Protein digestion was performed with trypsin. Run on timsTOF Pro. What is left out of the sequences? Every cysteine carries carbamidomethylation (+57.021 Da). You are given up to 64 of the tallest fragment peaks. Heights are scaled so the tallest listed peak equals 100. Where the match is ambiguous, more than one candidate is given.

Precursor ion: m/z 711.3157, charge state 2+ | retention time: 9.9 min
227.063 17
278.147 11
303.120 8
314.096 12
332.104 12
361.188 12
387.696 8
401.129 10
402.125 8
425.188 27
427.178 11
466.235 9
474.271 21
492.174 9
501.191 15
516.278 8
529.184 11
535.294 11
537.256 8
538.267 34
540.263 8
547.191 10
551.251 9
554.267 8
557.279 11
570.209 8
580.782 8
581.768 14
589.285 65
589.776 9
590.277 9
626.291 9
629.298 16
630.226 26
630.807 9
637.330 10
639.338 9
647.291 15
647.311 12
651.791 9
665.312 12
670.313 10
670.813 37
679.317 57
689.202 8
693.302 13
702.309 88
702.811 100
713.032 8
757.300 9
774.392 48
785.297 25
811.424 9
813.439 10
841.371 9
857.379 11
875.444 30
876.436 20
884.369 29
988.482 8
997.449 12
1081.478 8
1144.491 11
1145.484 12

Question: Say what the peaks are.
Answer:
  278.147 y2+
  425.188 y3+
  538.267 y4+
  637.330 y5+
  774.392 y6+
  387.696 y6++
  875.444 y7+
  589.285 y10++
  332.104 b3+
  547.191 b5+
  785.297 b7+
  884.369 b8+
  997.449 b9+
  1144.491 b10+
  361.188 y3-CH4SO+
  474.271 y4-CH4SO+
  537.256 y9-NH3++
  580.782 y10-NH3++
  227.063 b2-H2O+
  314.096 b3-H2O+
  401.129 b4-H2O+
  529.184 b5-H2O+
  630.226 b6-H2O+
  757.300 a7+
  679.317 precursor-CH4SO++
  702.309 precursor-H2O++
  702.811 precursor-NH3++
  466.235 int. QTHV

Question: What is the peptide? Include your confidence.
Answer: EDSSQTHVLM[Oxidation]MK [fairly confident]; else EDSSQTHVLMM[Oxidation]K [doubtful]

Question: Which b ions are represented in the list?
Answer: b3, b5, b7, b8, b9 and b10.